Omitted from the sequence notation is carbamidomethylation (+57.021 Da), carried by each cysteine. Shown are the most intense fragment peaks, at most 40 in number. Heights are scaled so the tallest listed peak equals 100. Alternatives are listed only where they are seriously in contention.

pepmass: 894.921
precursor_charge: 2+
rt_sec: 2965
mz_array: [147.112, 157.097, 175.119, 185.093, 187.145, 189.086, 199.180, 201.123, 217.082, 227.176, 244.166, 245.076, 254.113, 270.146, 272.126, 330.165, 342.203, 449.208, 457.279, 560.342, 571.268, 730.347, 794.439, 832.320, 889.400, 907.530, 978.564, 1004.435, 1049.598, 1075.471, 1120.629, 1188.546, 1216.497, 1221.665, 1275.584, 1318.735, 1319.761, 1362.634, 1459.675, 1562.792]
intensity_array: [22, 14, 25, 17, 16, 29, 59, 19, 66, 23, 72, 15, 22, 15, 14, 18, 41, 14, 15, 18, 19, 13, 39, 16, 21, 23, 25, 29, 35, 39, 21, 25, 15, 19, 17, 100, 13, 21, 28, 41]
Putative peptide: SELPSSLADMADDNVPK
Est. probability: 99%
Calculated mass: 1787.8247 Da; Order taken from the database: S1-E2, M10-D13, N14-V15
Assignments: 147.112: y1, 189.086: a2, 217.082: b2, 244.166: y2, 254.113: int(PSS-H2O), 272.126: int(PSS), 330.165: b3, 457.279: y4, 571.268: int(PSSLAD), 730.347: y14^2, 889.400: y8, 1004.435: y9, 1075.471: y10, 1188.546: y11, 1275.584: y12, 1362.634: y13, 1459.675: y14

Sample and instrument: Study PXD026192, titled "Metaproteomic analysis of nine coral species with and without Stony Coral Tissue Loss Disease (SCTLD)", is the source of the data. Sample conditions: organism: Pseudodiploria clivosa; material: coral nubbin (tissue with skeleton). Digestion of the proteins employed trypsin. Mass spectrometer used: Orbitrap Fusion Lumos.